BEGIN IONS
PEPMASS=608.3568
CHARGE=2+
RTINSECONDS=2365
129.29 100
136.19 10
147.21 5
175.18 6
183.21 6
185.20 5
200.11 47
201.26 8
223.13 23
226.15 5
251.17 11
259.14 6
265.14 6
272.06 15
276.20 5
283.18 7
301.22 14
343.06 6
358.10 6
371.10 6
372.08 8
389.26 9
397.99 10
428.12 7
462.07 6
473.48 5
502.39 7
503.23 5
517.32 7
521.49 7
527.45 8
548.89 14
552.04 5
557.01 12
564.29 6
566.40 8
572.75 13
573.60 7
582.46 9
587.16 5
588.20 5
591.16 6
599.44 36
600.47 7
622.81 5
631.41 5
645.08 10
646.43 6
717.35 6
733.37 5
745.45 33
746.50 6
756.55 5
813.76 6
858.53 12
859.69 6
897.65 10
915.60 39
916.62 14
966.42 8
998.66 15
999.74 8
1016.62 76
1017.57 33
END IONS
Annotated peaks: b2-NH3 183.21, b2 200.11, y2-NH3 259.14, y2 276.20, b3-H2O 283.18, b3 301.22, y3 389.26, y4 502.39, b10^2 548.89, y10^2 572.75, parent-H2O^2 599.44, y5 631.41, y6 745.45, y6 13C 746.50, y7 858.53, y7 13C 859.69, y8 915.60, y8 13C 916.62, y9-H2O 998.66, y9-H2O 13C 999.74, y9 1016.62, y9 13C 1017.57
Possible peptides:
1. AKTGINELLRT (prob. 99%)
Monoisotopic mass: 1214.6983 Da
Precursor error: +0.6 ppm
Matched intensity: 50%
Backbone bonds with an ion: 10 of 10
Protein match: 2,3,4,5-tetrahydropyridine-2,6-dicarboxylate N-succinyltransferase (dapD, A9W317)
Organism: Methylorubrum extorquens
Measured neutral mass: 1214.699 Da

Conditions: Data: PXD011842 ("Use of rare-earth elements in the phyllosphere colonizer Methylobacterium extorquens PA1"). Source organism: Methylorubrum extorquens PA1. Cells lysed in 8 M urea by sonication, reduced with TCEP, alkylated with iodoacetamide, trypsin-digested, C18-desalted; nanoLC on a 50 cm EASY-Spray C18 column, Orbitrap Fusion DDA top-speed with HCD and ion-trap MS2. Recorded for this sample: strain: PA1; material: bacterial cells. Digestion was done with trypsin. Setup: Orbitrap Fusion, HCD. Fragment m/z values are accurate only to about 0.5.